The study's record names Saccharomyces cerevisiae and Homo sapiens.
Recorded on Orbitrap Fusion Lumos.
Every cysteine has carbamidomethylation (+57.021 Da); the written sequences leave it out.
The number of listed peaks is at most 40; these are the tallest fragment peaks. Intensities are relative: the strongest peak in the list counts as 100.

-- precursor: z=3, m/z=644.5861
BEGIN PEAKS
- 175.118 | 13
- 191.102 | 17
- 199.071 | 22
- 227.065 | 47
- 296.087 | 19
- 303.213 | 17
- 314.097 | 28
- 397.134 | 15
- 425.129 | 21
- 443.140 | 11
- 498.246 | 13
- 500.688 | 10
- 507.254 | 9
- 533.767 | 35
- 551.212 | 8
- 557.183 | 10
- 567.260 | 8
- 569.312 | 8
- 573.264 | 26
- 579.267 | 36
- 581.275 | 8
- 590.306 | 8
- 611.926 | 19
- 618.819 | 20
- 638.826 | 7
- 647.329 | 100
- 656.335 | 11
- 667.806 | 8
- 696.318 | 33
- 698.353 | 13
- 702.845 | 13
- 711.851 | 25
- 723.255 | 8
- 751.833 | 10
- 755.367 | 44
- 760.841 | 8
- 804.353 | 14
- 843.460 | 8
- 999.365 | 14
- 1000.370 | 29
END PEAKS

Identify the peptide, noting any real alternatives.
- [+42.0106]-S[+79.9663]DSEGGLAS[+79.9663]EVEHEKR, fairly confident, 95%

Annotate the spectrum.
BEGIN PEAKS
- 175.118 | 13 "y1"
- 191.102 | 17 "n/a"
- 199.071 | 22 "n/a"
- 227.065 | 47 "b2-H3PO4"
- 296.087 | 19 "n/a"
- 303.213 | 17 "y2"
- 314.097 | 28 "b3-H3PO4"
- 397.134 | 15 "n/a"
- 425.129 | 21 "n/a"
- 443.140 | 11 "b4-H3PO4"
- 498.246 | 13 "y8-H3PO4 2+"
- 500.688 | 10 "n/a"
- 507.254 | 9 "n/a"
- 533.767 | 35 "y9-H3PO4 2+"
- 551.212 | 8 "n/a"
- 557.183 | 10 "b6-H3PO4"
- 567.260 | 8 "n/a"
- 569.312 | 8 "y4"
- 573.264 | 26 "n/a"
- 579.267 | 36 "n/a"
- 581.275 | 8 "n/a"
- 590.306 | 8 "y10-H3PO4 2+"
- 611.926 | 19 "precursor-H3PO4 3+"
- 618.819 | 20 "y11-H3PO4 2+"
- 638.826 | 7 "n/a"
- 647.329 | 100 "y12-H3PO4 2+"
- 656.335 | 11 "n/a"
- 667.806 | 8 "y11 2+"
- 696.318 | 33 "y12 2+"
- 698.353 | 13 "y5"
- 702.845 | 13 "n/a"
- 711.851 | 25 "y13-H3PO4 2+"
- 723.255 | 8 "n/a"
- 751.833 | 10 "y13-H2O 2+"
- 755.367 | 44 "y14-H3PO4 2+"
- 760.841 | 8 "y13 2+"
- 804.353 | 14 "y14 2+"
- 843.460 | 8 "n/a"
- 999.365 | 14 "n/a"
- 1000.370 | 29 "n/a"
END PEAKS

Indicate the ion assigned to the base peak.
m/z 647.329 corresponds to y12-H3PO4 2+, i.e. the last 12 residues (GGLASEVEHEKR), charge 2+ after loss of phosphoric acid.

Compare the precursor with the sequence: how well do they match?
The theoretical value, m/z 644.5855, yields a relative error of +0.9 ppm.